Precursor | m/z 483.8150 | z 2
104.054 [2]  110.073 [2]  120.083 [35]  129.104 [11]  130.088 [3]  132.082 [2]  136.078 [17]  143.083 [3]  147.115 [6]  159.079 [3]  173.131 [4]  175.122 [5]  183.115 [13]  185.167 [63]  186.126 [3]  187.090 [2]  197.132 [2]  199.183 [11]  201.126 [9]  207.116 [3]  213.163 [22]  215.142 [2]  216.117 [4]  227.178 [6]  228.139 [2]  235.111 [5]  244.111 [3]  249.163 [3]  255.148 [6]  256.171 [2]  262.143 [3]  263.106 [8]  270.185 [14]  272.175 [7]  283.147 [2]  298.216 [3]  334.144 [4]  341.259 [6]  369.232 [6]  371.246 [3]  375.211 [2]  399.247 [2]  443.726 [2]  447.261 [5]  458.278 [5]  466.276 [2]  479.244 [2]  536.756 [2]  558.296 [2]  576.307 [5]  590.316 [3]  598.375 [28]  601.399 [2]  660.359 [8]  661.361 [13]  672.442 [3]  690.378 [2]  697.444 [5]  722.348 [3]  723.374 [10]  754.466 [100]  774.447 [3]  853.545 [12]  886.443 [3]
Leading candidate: IVGVINVPR (0.99)
Modified residues: none
Calculated monoisotopic mass: 965.6022 Da
Precursor mass error: +13.7 ppm
Matched intensity: 51%
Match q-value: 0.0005
Source protein: Short-chain dehydrogenase (CKN69_07555, A0A2R7ZZL5)
Residues: 225-233
Residues whose order the peaks leave open: I5-N6
Peak assignments:
104.054 [2][none]  110.073 [2][none]  120.083 [35][none]  129.104 [11][none]  130.088 [3][none]  132.082 [2][none]  136.078 [17][none]  143.083 [3][none]  147.115 [6][none]  159.079 [3][none]  173.131 [4][none]  175.122 [5][y1]  183.115 [13][none]  185.167 [63][a2]  186.126 [3][none]  187.090 [2][none]  197.132 [2][internal-VP]  199.183 [11][none]  201.126 [9][none]  207.116 [3][none]  213.163 [22][b2]  215.142 [2][none]  216.117 [4][none]  227.178 [6][none]  228.139 [2][internal-IN]  235.111 [5][none]  244.111 [3][none]  249.163 [3][none]  255.148 [6][y2-NH3]  256.171 [2][internal-VGV]  262.143 [3][none]  263.106 [8][none]  270.185 [14][b3]  272.175 [7][y2]  283.147 [2][none]  298.216 [3][none]  334.144 [4][none]  341.259 [6][none]  369.232 [6][none]  371.246 [3][y3]  375.211 [2][none]  399.247 [2][none]  443.726 [2][none]  447.261 [5][none]  458.278 [5][none]  466.276 [2][none]  479.244 [2][none]  536.756 [2][none]  558.296 [2][none]  576.307 [5][none]  590.316 [3][none]  598.375 [28][y5]  601.399 [2][none]  660.359 [8][none]  661.361 [13][none]  672.442 [3][none]  690.378 [2][none]  697.444 [5][y6]  722.348 [3][none]  723.374 [10][none]  754.466 [100][y7]  774.447 [3][none]  853.545 [12][y8]  886.443 [3][none]
Probable second peptide in the scan: EVFDAYFEGKDK, 3+, precursor 483.24. Ions: y1 147.12, y2 262.14, y4 447.26, y5 576.31, y6 723.37, y7 886.44

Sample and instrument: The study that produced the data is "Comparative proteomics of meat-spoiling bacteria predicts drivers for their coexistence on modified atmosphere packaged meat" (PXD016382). Recorded for this sample: material: bacterial cells; medium: meat simulation medium; time: exponential growth phase. The digest was prepared with trypsin. Instrument: Q Exactive HF-X; fragmentation: HCD.